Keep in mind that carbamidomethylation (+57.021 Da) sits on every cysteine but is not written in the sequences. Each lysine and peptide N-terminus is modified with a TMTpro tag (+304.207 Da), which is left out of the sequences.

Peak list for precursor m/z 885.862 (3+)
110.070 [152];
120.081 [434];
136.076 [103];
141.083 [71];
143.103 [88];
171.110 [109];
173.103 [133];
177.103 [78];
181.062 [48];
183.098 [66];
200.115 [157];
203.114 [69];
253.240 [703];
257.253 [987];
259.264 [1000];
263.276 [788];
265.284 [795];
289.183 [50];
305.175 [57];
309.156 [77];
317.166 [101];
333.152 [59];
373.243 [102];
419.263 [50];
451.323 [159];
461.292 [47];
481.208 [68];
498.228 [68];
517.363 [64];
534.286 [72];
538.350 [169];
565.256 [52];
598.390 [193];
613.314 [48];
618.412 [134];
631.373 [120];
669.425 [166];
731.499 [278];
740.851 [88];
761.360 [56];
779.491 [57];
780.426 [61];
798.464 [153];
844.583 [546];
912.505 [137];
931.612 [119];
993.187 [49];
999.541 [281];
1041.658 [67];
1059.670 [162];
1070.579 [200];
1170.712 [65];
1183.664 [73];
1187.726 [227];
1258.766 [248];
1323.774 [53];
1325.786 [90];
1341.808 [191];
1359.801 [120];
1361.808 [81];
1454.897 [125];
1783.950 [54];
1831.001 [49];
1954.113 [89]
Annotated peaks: 120.081: F immonium; 451.323: y1; 517.363: b2; 598.390: y2; 618.412: b3; 669.425: y3; 731.499: b4; 798.464: y4; 844.583: b5; 912.505: y5; 931.612: b6; 999.541: y6; 1041.658: b7-H2O; 1059.670: b7; 1070.579: y7; 1170.712: b8-NH3; 1183.664: y8; 1187.726: b8; 1258.766: b9; 1341.808: b10-H2O; 1359.801: b10; 1454.897: b11-H2O
Peptide call: LVTLISQQATLLASNEAFK, fairly high
Molecular formula: C108[13C]14H205N25[15N]4O35; Share of listed intensity explained: 36%; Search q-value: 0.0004

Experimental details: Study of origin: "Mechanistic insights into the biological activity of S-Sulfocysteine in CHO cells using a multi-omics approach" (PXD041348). Source species: Cricetulus griseus. Conditions of this sample: run type: fraction series; strain: CHO-K1 GS; material: cells; extract: tryptic peptides, high pH reversed-phase fraction; fraction: fraction 1. The digest was prepared with trypsin. Instrument = timsTOF Pro.